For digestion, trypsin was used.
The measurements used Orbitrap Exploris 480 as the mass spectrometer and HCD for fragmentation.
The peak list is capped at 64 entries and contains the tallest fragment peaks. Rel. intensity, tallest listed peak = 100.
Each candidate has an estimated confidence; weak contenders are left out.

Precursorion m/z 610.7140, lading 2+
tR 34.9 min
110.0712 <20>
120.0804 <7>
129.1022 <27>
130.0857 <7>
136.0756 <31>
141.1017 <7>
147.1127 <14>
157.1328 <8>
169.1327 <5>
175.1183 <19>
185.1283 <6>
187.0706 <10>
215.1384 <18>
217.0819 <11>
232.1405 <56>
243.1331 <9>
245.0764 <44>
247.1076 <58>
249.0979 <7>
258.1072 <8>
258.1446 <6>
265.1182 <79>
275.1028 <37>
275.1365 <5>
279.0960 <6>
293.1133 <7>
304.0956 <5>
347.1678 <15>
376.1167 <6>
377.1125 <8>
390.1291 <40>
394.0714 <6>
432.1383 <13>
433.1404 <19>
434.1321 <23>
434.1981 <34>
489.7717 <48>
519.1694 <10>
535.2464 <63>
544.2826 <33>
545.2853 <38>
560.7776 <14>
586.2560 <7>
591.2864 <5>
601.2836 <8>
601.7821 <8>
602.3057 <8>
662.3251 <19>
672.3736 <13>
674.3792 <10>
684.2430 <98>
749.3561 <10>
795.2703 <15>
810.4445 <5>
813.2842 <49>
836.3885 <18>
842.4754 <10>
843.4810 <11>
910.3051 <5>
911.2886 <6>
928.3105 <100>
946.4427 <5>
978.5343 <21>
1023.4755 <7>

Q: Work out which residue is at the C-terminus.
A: R = arginine.

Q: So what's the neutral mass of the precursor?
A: 1219.413 Da = 2 × (m/z − 1.00728).

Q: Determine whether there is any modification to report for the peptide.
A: Yes. To be listed: methylthio (MMTS) blocking on C5.

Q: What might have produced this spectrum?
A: EYDEC[+45.9877]TSDGR
Match confidence: 0.99

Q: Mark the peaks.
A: 175.12 y1+; 232.14 y2+; 347.17 y3+; 434.20 y4+; 535.25 y5+; 684.24 y6+; 813.28 y7+; 928.31 y8+; 293.11 b2+; 795.27 y7-H2O+; 910.31 y8-H2O+; 911.29 y8-NH3+; 275.10 b2-H2O+; 390.13 b3-H2O+; 519.17 b4-H2O+; 265.12 a2+; 217.08 int(DE-CO); 245.08 int(DE); 279.10 int(YD); 394.07 int(DEC[+45.9877]); 136.08 Y immonium

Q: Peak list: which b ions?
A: b2.

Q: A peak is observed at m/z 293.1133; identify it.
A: m/z: 293.1133 | Ion: b2+ | Description: the first 2 residues (EY), charge 1+

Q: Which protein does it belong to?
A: Protein sel-1 homolog 1 (Sel1l, Q80Z70), residues 137 to 146 (other genes whose proteins hold it: 1).

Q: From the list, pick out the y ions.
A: y1, y2, y3, y4, y5, y6, y7 and y8.